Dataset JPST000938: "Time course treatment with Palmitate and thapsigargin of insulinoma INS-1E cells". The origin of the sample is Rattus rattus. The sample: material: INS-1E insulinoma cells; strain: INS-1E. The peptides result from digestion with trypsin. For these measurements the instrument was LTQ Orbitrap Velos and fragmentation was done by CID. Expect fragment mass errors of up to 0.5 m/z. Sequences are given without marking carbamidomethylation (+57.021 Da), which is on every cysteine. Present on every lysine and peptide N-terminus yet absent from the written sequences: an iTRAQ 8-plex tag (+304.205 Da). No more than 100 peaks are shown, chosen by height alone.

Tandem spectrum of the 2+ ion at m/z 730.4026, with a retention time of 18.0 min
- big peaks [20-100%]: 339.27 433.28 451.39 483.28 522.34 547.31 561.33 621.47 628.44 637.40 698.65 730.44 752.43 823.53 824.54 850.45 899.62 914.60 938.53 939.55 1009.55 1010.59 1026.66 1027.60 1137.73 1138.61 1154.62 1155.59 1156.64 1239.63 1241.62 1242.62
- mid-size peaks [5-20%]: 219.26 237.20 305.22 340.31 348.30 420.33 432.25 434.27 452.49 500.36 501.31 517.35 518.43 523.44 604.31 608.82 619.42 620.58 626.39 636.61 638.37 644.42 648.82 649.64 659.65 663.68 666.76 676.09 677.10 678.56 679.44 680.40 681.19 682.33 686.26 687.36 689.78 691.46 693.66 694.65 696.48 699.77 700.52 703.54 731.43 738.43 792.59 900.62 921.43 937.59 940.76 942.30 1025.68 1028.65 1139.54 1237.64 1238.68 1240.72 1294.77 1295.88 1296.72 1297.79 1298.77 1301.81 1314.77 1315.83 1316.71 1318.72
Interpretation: QQFDDAK
Confidence: confident
Not ruled out: none close
Mods: only the fixed ones
Precursor error: -1.5 ppm
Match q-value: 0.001
Measured neutral mass: 1458.791 Da
Residues whose order the peaks leave open: none
Ions assigned: y1 at 451.39, y2 at 522.34, y3 at 637.40, y4 at 752.43, y5 at 899.62, y6 at 1027.60, b1 at 433.28, b2 at 561.33, b4 at 823.53, b5 at 938.53, b6 at 1009.55, y3-H2O at 619.42, b3-NH3 at 691.46, y1 13C at 452.49, y2 13C at 523.44, y3 13C at 638.37, b4 13C at 824.54, y5 13C at 900.62, b5 13C at 939.55, y6 13C at 1028.65